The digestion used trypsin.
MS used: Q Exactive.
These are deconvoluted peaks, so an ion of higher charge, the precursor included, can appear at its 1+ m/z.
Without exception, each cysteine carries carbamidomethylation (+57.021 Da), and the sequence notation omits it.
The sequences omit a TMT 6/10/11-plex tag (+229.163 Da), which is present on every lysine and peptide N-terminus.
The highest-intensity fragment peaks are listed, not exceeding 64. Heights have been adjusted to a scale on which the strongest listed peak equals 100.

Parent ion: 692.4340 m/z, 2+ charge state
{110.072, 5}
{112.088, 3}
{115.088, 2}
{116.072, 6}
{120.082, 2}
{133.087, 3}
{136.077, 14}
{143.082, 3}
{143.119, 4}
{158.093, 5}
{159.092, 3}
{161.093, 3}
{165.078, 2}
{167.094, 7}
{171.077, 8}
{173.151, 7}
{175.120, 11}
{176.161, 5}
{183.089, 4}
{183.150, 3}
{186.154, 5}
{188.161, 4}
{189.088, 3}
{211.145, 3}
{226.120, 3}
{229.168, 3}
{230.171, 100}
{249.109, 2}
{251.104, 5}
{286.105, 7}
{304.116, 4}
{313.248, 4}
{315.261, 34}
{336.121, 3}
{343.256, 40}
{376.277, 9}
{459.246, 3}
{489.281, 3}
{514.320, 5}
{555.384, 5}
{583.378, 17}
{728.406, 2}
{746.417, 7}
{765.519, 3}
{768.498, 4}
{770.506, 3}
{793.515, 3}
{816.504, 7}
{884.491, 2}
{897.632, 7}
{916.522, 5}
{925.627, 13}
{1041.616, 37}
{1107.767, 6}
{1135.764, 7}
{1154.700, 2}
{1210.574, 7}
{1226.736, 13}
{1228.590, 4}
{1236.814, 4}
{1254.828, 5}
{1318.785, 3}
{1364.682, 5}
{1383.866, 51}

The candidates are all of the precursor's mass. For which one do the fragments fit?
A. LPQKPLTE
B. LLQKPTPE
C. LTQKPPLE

Candidate A.

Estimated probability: 95%
Identified fragments: cleaved tag at 230.171; parent at 1383.866; b(1) at 343.256; y(7) at 1041.616; a(1) at 315.261; internal PQK at 583.378; b(4) at 925.627; b(6) at 1135.764; y(5) at 816.504; a(4) at 897.632; a(6) at 1107.767; b(7) at 1236.814; y(4) at 459.246; internal PQKPL at 793.515; y(2) at 249.109